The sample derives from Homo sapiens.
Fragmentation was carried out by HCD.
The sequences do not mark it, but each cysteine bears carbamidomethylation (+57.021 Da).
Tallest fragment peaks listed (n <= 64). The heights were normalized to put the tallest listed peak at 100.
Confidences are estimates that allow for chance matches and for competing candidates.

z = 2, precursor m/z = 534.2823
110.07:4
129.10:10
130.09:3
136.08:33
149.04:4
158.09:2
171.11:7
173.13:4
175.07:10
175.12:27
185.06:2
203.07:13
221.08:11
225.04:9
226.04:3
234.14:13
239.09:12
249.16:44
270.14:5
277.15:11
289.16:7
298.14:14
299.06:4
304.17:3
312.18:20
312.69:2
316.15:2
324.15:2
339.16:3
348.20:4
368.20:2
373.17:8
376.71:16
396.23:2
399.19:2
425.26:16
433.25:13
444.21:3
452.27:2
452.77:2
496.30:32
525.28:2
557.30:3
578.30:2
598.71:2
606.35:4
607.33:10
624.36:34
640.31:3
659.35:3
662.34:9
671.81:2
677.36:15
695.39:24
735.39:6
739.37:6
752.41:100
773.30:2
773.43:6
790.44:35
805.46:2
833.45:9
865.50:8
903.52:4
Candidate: DSLGAQALHR
Confidence in the match: confident
Modifications: none; Formula: C44H74N16O15; Calculated mass: 1066.5520 Da; Matched intensity: 56%; Backbone bonds with an ion: 8 of 9; Species: Homo sapiens; Precursor neutral mass: 1066.550 Da
Assigned peaks:
110.07:4 [H immonium]
129.10:10 [?]
130.09:3 [?]
136.08:33 [?]
149.04:4 [?]
158.09:2 [y1-NH3]
171.11:7 [internal-LG]
173.13:4 [?]
175.07:10 [a2]
175.12:27 [y1]
185.06:2 [b2-H2O]
203.07:13 [b2]
221.08:11 [?]
225.04:9 [?]
226.04:3 [?]
234.14:13 [?]
239.09:12 [?]
249.16:44 [?]
270.14:5 [?]
277.15:11 [?]
289.16:7 [?]
298.14:14 [b3-H2O]
299.06:4 [?]
304.17:3 [y5-NH3 2+]
312.18:20 [y2]
312.69:2 [?]
316.15:2 [b3]
324.15:2 [?]
339.16:3 [?]
348.20:4 [y6 2+]
368.20:2 [y7-NH3 2+]
373.17:8 [b4]
376.71:16 [y7 2+]
396.23:2 [?]
399.19:2 [?]
425.26:16 [y3]
433.25:13 [y8 2+]
444.21:3 [b5]
452.27:2 [?]
452.77:2 [?]
496.30:32 [y4]
525.28:2 [?]
557.30:3 [?]
578.30:2 [?]
598.71:2 [?]
606.35:4 [?]
607.33:10 [y5-NH3]
624.36:34 [y5]
640.31:3 [?]
659.35:3 [?]
662.34:9 [?]
671.81:2 [?]
677.36:15 [?]
695.39:24 [y6]
735.39:6 [y7-NH3]
739.37:6 [?]
752.41:100 [y7]
773.30:2 [?]
773.43:6 [?]
790.44:35 [?]
805.46:2 [?]
833.45:9 [?]
865.50:8 [y8]
903.52:4 [?]